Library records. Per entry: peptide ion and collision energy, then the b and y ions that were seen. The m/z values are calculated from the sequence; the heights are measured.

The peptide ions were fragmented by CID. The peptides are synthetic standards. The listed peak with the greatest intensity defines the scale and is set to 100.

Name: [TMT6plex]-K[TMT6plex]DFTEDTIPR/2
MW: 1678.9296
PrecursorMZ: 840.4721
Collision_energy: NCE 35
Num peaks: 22
272.172 8 y2
385.256 2 y3
486.303 88 y4
540.310 3 b5++
587.428 13 b1
597.824 20 b6++
601.330 19 y5
648.348 17 b7++
702.455 56 b2
704.890 12 b8++
730.373 3 y6
753.416 6 b9++
831.421 19 y7
849.523 2 b3
950.571 3 b4
978.489 51 y8
1079.614 19 b5
1093.516 10 y9
1194.641 100 b6
1295.688 5 b7
1408.772 11 b8
1505.825 4 b9

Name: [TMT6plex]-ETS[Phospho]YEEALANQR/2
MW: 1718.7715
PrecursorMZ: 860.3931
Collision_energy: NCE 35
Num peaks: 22
303.178 1 y2
359.213 8 b1
417.220 4 y3
460.260 5 b2
488.258 9 y4
547.267 1 y9++
601.342 8 y5
672.379 25 y6
681.290 1 y11++
790.322 100 b4
801.421 18 y7
919.365 6 b5
930.464 8 y8
1048.407 9 b6
1093.527 27 y9
1119.444 7 b7
1232.529 7 b8
1260.526 2 y10
1303.566 5 b9
1361.573 3 y11
1417.609 1 b10
1545.667 3 b11

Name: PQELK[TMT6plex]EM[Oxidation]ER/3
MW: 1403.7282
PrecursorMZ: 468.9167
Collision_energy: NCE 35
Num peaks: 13
175.119 3 y1
226.119 14 b2
304.162 2 y2
355.161 6 b3
413.255 8 b5++
451.197 6 y3
477.777 1 b6++
525.794 24 y6++
551.294 1 b7++
580.240 5 y4
590.316 100 y7++
615.815 3 b8++
654.345 41 y8++

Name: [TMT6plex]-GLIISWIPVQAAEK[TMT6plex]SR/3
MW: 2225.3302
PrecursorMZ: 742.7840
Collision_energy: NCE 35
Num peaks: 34
262.151 1 y2
287.192 6 b1
310.208 7 y3++
400.276 20 b2
410.248 2 y5++
445.766 3 y6++
509.796 5 y7++
513.360 32 b3
559.330 5 y8++
607.856 100 y9++
619.409 7 y3
626.444 33 b4
664.398 18 y10++
713.476 44 b5
748.451 3 y4
757.438 6 y11++
800.954 27 y12++
819.489 13 y5
857.496 32 y13++
890.526 20 y6
899.555 40 b6
914.038 19 y14++
970.580 5 y15++
983.101 2 b14++
1012.639 48 b7
1018.584 15 y7
1026.617 11 b15++
1117.653 7 y8
1208.760 2 b9
1214.705 89 y9
1327.790 4 y10
1513.869 1 y11
1600.901 2 y12
1607.936 2 b13

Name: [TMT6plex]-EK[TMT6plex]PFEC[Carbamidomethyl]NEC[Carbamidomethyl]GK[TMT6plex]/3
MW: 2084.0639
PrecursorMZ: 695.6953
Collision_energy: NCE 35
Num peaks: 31
297.168 1 y3++
359.213 45 b1
376.276 15 y1
407.265 3 b3++
418.710 2 y5++
433.297 46 y2
480.800 23 b4++
545.321 55 b5++
563.247 2 y7++
593.328 80 y3
625.336 25 b6++
636.781 7 y8++
682.358 72 b7++
685.308 15 y9++
716.471 19 b2
722.370 26 y4
746.879 100 b8++
813.523 20 b3
826.894 31 b9++
836.413 27 y5
855.405 19 b10++
863.936 63 y10++
960.592 6 b4
996.444 31 y6
1089.635 10 b5
1125.487 8 y7
1249.665 2 b6
1272.555 2 y8
1363.708 2 b7
1369.608 18 y9
1492.751 3 b8

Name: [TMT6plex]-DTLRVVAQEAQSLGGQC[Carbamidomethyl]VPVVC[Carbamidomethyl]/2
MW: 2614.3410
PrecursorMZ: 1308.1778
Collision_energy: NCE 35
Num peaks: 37
446.245 1 b2
474.238 20 y4
559.329 2 b3
573.307 3 y5
715.430 8 b4
720.904 4 b11++
733.337 1 y6
764.420 4 b12++
814.498 7 b5
820.962 7 b13++
849.473 6 b14++
877.984 8 b15++
913.567 24 b6
942.013 24 b16++
975.439 4 y9
984.604 15 b7
1022.028 66 b17++
1071.562 87 b18++
1085.559 1 y20++
1088.523 2 y10
1112.662 24 b8
1120.089 13 b19++
1169.623 60 b20++
1175.555 3 y11
1219.157 100 b21++
1241.705 36 b9
1312.742 14 b10
1374.650 2 y13
1440.801 43 b11
1503.693 1 y14
1527.833 15 b12
1631.752 1 y15
1640.917 45 b13
1697.938 14 b14
1702.789 2 y16
1754.960 9 b15
1883.018 14 b16

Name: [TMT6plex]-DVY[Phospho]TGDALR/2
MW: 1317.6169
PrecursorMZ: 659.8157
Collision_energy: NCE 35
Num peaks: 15
288.203 4 y2
345.197 17 b1
359.240 65 y3
444.266 6 b2
474.267 5 y4
531.289 3 y5
632.336 4 y6
687.295 7 b3
788.343 4 b4
845.364 6 b5
875.366 6 y7
960.391 100 b6
974.434 22 y8
1031.428 21 b7
1144.512 22 b8

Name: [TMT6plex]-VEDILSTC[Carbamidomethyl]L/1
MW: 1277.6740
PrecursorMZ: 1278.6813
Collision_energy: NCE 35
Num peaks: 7
458.281 12 b2
573.308 100 b3
686.392 56 b4
799.476 87 b5
886.508 42 b6
987.556 23 b7
1147.587 29 b8

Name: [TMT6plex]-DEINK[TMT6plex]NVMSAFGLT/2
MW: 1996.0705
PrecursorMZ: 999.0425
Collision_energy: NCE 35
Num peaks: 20
345.197 4 b1
474.240 5 b2
587.324 13 b3
636.372 16 b7++
701.892 26 b8++
745.408 29 b9++
780.926 47 b10++
854.461 51 b11++
882.971 100 b12++
939.460 73 y9
1058.625 4 b5
1172.668 4 b6
1271.736 8 b7
1296.718 2 y10
1402.776 8 b8
1410.761 3 y11
1489.808 2 b9
1523.845 2 y12
1560.846 2 b10
1652.888 4 y13

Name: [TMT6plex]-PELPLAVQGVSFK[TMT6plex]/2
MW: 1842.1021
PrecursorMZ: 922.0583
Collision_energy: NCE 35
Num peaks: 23
376.276 12 y1
456.266 74 b2
523.344 12 y2
569.350 58 b3
610.376 31 y3
666.402 7 b4
709.445 6 y4
766.466 27 y5
779.486 20 b5
850.524 30 b6
894.525 21 y6
949.592 19 b7
993.593 21 y7
1064.630 19 y8
1077.651 15 b8
1134.672 9 b9
1177.714 5 y9
1233.740 15 b10
1274.767 100 y10
1320.772 5 b11
1387.851 16 y11
1467.841 2 b12
1516.894 2 y12

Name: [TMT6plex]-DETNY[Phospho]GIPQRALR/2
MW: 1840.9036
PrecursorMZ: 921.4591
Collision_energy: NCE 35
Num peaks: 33
288.203 1 y2
345.197 61 b1
359.240 9 y3
370.730 1 y6++
427.272 2 y7++
455.783 6 y8++
474.240 22 b2
515.341 4 y4
575.287 7 b3
577.298 2 y9++
634.319 2 y10++
643.400 9 y5
684.843 4 y11++
689.330 15 b4
740.453 100 y6
742.343 7 b10++
749.364 32 y12++
777.861 7 b11++
834.403 38 b12++
853.537 21 y7
910.558 7 y8
932.360 11 b5
989.381 10 b6
1102.466 54 b7
1153.588 11 y9
1199.518 2 b8
1267.631 5 y10
1327.577 3 b9
1368.678 16 y11
1483.678 7 b10
1497.721 33 y12
1554.715 1 b11
1667.799 16 b12

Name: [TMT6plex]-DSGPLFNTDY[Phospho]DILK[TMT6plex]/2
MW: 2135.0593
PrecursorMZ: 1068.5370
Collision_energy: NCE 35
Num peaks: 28
345.197 17 b1
376.276 87 y1
432.229 14 b2
489.360 42 y2
586.303 4 b4
588.790 7 y7++
602.444 80 y3
645.813 2 y8++
699.387 21 b5
717.471 21 y4
719.347 1 y9++
775.889 15 y10++
846.456 60 b6
852.926 8 y12++
896.442 17 y13++
960.499 100 y5
1061.547 1 b8
1075.527 3 y6
1176.573 93 y7
1290.618 37 y8
1419.603 12 b10
1437.686 29 y9
1534.630 64 b11
1550.771 11 y10
1647.714 35 b12
1704.845 5 y12
1760.798 50 b13
1791.877 57 y13

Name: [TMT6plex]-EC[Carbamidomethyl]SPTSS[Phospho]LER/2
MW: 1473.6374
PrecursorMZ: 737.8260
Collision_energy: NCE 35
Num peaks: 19
304.162 13 y2
359.213 25 b1
386.665 1 y6++
417.246 86 y3
435.192 3 y7++
478.708 6 y8++
519.243 45 b2
558.723 7 y9++
584.244 17 y4
606.275 59 b3
671.276 100 y5
703.328 15 b4
772.324 22 y6
804.376 40 b5
869.376 36 y7
891.408 14 b6
956.408 15 y8
1116.439 15 y9
1300.533 42 b9

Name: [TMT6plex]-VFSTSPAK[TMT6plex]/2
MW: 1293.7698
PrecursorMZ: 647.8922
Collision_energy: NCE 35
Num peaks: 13
329.239 45 b1
376.276 31 y1
447.313 6 y2
476.307 33 b2
544.366 79 y3
563.339 25 b3
631.398 45 y4
664.387 22 b4
732.445 28 y5
751.419 42 b5
819.477 45 y6
919.509 15 b7
966.546 100 y7